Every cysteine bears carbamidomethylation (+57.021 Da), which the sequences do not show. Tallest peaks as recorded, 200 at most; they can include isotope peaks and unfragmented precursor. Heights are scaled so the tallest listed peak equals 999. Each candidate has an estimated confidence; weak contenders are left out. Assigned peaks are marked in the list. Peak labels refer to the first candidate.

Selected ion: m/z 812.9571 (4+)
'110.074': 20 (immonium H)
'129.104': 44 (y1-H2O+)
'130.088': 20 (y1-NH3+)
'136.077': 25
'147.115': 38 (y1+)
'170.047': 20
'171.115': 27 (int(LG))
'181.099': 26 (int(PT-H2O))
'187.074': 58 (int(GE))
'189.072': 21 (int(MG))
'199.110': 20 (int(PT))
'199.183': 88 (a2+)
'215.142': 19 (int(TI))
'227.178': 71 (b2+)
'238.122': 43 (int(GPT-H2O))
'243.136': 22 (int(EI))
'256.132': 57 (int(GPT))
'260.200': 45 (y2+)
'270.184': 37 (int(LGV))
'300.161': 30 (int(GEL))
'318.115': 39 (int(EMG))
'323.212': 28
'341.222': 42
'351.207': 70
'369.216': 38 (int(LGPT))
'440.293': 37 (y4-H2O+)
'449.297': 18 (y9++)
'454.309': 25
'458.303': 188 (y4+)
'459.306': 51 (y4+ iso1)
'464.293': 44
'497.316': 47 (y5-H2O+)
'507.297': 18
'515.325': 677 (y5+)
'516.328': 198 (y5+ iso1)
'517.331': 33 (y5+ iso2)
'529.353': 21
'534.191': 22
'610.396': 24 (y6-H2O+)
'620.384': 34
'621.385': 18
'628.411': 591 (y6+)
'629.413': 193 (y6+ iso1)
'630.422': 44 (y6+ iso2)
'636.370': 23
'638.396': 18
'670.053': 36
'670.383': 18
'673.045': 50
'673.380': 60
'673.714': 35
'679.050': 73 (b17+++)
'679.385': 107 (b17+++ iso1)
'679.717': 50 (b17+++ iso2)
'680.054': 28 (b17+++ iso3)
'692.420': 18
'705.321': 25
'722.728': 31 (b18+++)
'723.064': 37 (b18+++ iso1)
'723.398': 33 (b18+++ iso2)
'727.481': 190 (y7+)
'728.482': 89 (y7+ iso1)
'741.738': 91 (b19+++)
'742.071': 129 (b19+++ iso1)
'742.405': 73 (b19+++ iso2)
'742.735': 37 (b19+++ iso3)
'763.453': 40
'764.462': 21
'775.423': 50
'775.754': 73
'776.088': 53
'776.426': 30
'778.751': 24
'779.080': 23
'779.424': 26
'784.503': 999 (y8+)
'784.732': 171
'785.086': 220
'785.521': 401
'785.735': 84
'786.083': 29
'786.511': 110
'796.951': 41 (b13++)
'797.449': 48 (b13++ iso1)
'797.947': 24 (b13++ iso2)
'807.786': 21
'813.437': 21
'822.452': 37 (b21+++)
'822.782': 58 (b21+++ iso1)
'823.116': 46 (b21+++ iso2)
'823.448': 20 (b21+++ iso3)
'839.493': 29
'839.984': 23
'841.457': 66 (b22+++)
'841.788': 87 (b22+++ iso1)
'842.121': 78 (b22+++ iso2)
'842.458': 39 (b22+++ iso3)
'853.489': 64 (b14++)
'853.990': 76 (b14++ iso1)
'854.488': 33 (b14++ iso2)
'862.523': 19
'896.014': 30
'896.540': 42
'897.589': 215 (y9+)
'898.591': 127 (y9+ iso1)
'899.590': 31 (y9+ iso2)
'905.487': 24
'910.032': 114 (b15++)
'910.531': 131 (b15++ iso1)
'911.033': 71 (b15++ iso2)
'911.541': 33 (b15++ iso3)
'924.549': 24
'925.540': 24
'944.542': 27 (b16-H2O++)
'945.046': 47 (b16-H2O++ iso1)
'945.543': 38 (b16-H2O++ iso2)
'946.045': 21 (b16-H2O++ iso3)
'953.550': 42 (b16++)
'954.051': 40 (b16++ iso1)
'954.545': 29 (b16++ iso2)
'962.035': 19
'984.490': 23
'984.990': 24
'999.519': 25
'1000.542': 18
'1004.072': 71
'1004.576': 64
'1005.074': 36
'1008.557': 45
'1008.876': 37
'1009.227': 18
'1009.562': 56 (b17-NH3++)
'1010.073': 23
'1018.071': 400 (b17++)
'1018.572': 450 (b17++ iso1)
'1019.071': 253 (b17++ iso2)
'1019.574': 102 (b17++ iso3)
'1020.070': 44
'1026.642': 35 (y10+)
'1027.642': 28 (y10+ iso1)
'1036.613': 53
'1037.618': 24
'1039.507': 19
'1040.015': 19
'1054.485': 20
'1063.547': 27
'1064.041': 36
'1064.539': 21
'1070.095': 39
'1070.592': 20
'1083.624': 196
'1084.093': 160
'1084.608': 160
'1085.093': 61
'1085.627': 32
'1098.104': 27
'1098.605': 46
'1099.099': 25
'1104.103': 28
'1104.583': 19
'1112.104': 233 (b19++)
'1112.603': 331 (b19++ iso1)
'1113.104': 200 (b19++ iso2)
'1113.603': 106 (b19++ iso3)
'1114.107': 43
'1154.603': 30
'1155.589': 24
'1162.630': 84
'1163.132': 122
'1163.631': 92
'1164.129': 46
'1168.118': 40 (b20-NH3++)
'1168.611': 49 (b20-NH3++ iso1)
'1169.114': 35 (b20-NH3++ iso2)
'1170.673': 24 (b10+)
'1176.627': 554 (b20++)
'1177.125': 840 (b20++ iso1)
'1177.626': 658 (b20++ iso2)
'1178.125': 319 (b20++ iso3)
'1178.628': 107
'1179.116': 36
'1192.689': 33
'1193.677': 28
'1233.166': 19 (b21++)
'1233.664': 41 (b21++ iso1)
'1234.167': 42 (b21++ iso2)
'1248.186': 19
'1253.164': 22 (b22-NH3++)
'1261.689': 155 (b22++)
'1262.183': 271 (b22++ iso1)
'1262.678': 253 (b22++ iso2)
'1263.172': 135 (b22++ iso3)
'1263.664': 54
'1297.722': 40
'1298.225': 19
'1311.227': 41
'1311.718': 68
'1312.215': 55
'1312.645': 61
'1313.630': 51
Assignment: ILLANRNEVFHREIISEMGELGVLGPTIK
Est. probability: 99%
Modifications: none; Chemical formula: C145H242N40O42S; Calculated monoisotopic mass: 3247.7751 Da; Precursor mass error: +7.4 ppm; Backbone bonds with an ion: 17 of 28; Protein: Glutaryl-CoA dehydrogenase, mitochondrial (GCDH, Q92947); Location: 83-111; Organism: Homo sapiens; Measured neutral mass: 3247.799 Da; Order taken from the database: L3-F10, H11-E13, P26-T27

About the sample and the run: The sample is from Homo sapiens. Proteolysis: trypsin. The technique used to fragment the peptides was HCD.